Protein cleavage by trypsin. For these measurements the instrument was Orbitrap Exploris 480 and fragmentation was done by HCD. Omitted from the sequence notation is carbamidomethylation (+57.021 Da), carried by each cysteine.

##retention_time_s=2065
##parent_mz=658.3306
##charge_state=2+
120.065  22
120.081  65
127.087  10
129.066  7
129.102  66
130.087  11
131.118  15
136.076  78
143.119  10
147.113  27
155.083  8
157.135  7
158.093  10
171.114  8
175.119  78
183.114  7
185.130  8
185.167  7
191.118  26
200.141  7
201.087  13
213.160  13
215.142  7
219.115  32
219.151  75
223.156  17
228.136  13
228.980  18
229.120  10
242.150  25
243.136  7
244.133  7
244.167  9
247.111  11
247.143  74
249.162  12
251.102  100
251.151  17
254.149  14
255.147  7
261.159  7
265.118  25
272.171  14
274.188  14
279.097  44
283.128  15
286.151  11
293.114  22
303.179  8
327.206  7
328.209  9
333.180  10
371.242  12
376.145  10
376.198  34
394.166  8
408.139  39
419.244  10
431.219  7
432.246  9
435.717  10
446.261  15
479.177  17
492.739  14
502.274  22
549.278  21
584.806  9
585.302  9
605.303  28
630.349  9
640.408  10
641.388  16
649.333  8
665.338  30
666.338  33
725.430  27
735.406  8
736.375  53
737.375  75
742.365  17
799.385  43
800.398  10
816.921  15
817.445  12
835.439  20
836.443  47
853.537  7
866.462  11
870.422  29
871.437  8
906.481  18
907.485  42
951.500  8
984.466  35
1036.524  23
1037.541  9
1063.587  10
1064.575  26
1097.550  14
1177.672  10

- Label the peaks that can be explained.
  175.12 y1 +R, 272.17 y2 +P, 419.24 y3 +F, 605.30 y5 +GE, 742.37 y6 +H, 799.39 y7 +G, 870.42 y8 +A, 435.72 y8(2+), 984.47 y9 +N, 492.74 y9(2+), 1097.55 y10 +L, 549.28 y10(2+), 584.81 y11(2+) +A, 219.12 b2 +FA, 158.09 y1-17, 255.15 y2-17, 191.12 a2, 649.33 p-18(2+), 120.08 immonium F, 585.30 y11(2+) iso1

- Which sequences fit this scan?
  1. FALNAGHGEFPR [99%]